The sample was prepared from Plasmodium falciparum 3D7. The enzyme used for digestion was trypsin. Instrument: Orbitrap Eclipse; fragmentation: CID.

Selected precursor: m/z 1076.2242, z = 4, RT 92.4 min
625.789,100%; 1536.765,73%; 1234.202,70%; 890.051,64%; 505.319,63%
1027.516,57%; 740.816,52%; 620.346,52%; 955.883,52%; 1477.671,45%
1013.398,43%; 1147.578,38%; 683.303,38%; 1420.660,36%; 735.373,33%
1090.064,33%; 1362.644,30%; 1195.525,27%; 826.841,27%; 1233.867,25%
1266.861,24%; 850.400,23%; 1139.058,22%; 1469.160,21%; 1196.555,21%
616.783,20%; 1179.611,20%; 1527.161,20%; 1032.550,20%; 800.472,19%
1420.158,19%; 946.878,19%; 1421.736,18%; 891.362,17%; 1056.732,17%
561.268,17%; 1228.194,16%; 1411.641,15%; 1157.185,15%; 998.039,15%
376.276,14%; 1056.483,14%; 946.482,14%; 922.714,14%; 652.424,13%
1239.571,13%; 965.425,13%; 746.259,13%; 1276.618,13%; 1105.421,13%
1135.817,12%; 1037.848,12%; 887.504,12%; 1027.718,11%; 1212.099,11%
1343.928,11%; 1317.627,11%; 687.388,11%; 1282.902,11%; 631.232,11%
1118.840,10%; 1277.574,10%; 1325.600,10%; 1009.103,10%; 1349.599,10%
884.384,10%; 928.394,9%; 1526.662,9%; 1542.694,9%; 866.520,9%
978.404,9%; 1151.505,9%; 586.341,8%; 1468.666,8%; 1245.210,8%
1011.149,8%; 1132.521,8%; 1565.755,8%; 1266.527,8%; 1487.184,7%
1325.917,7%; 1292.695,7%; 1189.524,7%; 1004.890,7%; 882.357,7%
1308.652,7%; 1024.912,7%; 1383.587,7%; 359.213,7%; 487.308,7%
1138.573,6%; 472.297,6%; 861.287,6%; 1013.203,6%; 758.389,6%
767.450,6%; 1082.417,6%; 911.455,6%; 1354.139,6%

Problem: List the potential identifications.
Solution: [TMT6plex]-EINTISYELEDTK[TMT6plex]S[Phospho]DDEEGDDDERDDDDEK[TMT6plex]
Confidence: high, 95%

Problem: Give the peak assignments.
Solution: 359.213 -> b1; 376.276 -> y1; 472.297 -> b2; 487.308 -> y2-H2O; 505.319 -> y2; 561.268 -> y7²⁺; 586.341 -> b3; 616.783 -> y8-H2O²⁺; 620.346 -> y3; 625.789 -> y8²⁺; 683.303 -> y9²⁺; 687.388 -> b4; 735.373 -> y4; 740.816 -> y10²⁺; 800.472 -> b5; 826.841 -> y12²⁺; 850.400 -> y5; 882.357 -> y13-H2O²⁺; 887.504 -> b6; 891.362 -> y13²⁺; 922.714 -> y19³⁺; 946.878 -> y14-H2O²⁺; 955.883 -> y14²⁺; 965.425 -> y6; 998.039 -> b13²⁺; 1004.890 -> y15-NH3²⁺; 1013.398 -> y15²⁺; 1032.550 -> b7-H2O; 1090.064 -> b15-H3PO4²⁺; 1105.421 -> y17-H3PO4²⁺; 1139.058 -> b15²⁺; 1147.578 -> b16-H3PO4²⁺; 1151.505 -> b25³⁺; 1179.611 -> b8; 1196.555 -> b16²⁺; 1212.099 -> b17-H3PO4²⁺; 1228.194 -> b27³⁺; 1266.527 -> b28³⁺; 1266.861 -> b28³⁺ iso1; 1276.618 -> b18-H3PO4²⁺; 1292.695 -> b9; 1325.600 -> b18²⁺; 1362.644 -> b20-H3PO4²⁺; 1411.641 -> b20²⁺; 1420.158 -> b21-H3PO4²⁺; 1420.660 -> b21-H3PO4²⁺ iso1; 1421.736 -> b10; 1477.671 -> b22-H3PO4²⁺; 1526.662 -> b22²⁺; 1527.161 -> b22²⁺ iso1; 1536.765 -> b11